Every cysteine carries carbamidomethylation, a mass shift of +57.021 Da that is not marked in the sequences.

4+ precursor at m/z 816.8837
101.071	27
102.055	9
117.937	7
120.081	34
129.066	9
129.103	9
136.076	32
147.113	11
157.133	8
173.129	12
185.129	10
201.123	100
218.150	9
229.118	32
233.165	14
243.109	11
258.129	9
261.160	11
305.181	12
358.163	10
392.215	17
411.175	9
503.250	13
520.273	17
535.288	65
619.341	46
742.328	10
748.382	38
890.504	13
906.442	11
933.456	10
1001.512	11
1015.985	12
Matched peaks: {"imm(Q)": 101.071, "imm(E)": 102.055, "y1-H2O": 129.103, "imm(Y)": 136.076, "y1": 147.113, "a2": 201.123, "y2": 218.150, "b2": 229.118, "internal-NQ": 243.109, "y3": 305.181, "b3": 358.163, "y4": 392.215, "y5-NH3": 503.250, "y5": 520.273, "y6": 619.341, "y7": 748.382, "y9": 933.456, "y19^2": 1015.985}
Interpretation: DIENQYETQITQIEHEVSSSGQEVQSSAK (probable)
Formula: C135H214N38O56 | Theoretical neutral mass: 3263.5066 Da | Explained intensity: 64% | Cleavages seen: 11 of 28 | Protein match: Keratin, type I cytoskeletal 9 (KRT9, P35527) | Position in protein: 340-368 | Species: Homo sapiens | Observed mass: 3263.506 Da

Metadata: Sample origin: Homo sapiens. The sample: strain: HCT116; material: cells; genotype: PSMD6-EGFP-3xFLAG knock-in (homozygous); treatment: formaldehyde cross-linking 0.2%; extract: anti-FLAG pull-down, FLAG peptide elution. Enzyme: trypsin. Mass spectrometer Q Exactive, fragmentation HCD.